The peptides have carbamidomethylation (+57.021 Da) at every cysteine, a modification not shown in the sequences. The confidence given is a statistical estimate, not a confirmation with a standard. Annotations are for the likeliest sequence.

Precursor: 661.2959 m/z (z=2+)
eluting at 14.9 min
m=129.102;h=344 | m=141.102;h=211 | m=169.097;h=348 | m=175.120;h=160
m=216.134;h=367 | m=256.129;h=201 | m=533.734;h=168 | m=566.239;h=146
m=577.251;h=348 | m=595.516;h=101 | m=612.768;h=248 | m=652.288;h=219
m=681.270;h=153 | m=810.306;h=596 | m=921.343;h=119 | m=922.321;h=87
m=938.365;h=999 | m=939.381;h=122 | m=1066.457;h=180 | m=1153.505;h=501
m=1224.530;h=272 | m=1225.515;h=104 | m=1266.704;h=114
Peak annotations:
175.120  y1 +R
566.239  y4 +EMM
681.270  y5 +D
810.306  y6 +E
938.365  y7 +Q
1066.457  y8 +K
533.734  y8(2+)
1153.505  y9 +S
577.251  y9(2+)
1224.530  y10 +A
612.768  y10(2+)
169.097  b2 +PA
256.129  b3 +S
921.343  y7-NH3
141.102  a2
652.288  precursor-H2O(2+)
216.134  internal SK
Putative IDs:
1. PASKQEDEMMR, probability 99%
Elemental formula: C52H88N16O20S2
Calculated mass: 1320.5802 Da
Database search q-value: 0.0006
Source protein: Actin-related protein 2/3 complex subunit 3 (Arpc3, Q9JM76)
Taxon: Mus musculus
Precursor neutral mass: 1320.577 Da

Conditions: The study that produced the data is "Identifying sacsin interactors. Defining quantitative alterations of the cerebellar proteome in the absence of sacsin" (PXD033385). Species listed for the study: Homo sapiens and Mus musculus. Sample conditions: strain: C57BL/6; material: cerebellum; genotype: wild type; extract: whole tissue lysate (8 M urea); method: Orbitrap Exploris 480. Digestion protease: trypsin. Dissociation method: HCD.